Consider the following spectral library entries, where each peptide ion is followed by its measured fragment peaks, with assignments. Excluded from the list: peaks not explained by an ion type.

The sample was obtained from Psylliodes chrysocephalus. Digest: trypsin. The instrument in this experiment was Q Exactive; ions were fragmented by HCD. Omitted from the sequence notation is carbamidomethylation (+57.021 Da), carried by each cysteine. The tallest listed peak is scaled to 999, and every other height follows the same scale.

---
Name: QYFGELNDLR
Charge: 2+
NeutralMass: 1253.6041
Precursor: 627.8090
masses: [101.0714, 102.0555, 120.0810, 136.0757, 175.1190, 187.0714, 205.0970, 264.1342, 274.1184, 288.2027, 292.1290, 334.1396, 403.2296, 421.1851, 422.1687, 439.1976, 479.1920, 482.2493, 517.2756, 618.8034, 630.3564, 759.4011, 816.4223, 949.4095, 963.4894, 1126.5424]
heights: [115, 83, 999, 292, 286, 92, 96, 507, 312, 878, 192, 139, 69, 72, 157, 74, 89, 52, 228, 445, 378, 142, 657, 155, 670, 64]
label: ["a1", "imm(E)", "imm(F)", "imm(Y)", "y1", "int(GE)", "int(FG)", "a2", "b2-H2O", "y2", "b2", "int(FGE)", "y3", "b3-H2O", "b3-NH3", "b3", "b4-NH3", "y8++", "y4", "precursor-H2O++", "y5", "y6", "y7", "b8-H2O", "y8", "y9"]
Reliability: 99%

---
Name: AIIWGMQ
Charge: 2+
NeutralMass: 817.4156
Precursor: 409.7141
masses: [84.0449, 86.0969, 101.0714, 104.0533, 130.0499, 147.0765, 157.1337, 159.0921, 185.1284, 244.1079, 261.0903, 272.1751, 278.1169, 298.2117, 300.1702, 317.1277, 335.1399, 357.1913, 375.1499, 521.2194, 541.3084]
heights: [208, 991, 55, 235, 481, 999, 784, 167, 426, 119, 24, 85, 134, 108, 100, 24, 26, 233, 53, 57, 57]
label: ["imm(Q-NH3)", "imm(L/I)", "imm(Q)", "imm(M)", "y1-NH3", "y1", "a2", "imm(W)", "b2", "int(WG)", "y2-NH3", "int(IW-CO)", "y2", "b3", "int(IW)", "y3-H2O", "y3", "int(IWG)", "int(WGM)", "y4", "b5"]
Reliability: 95%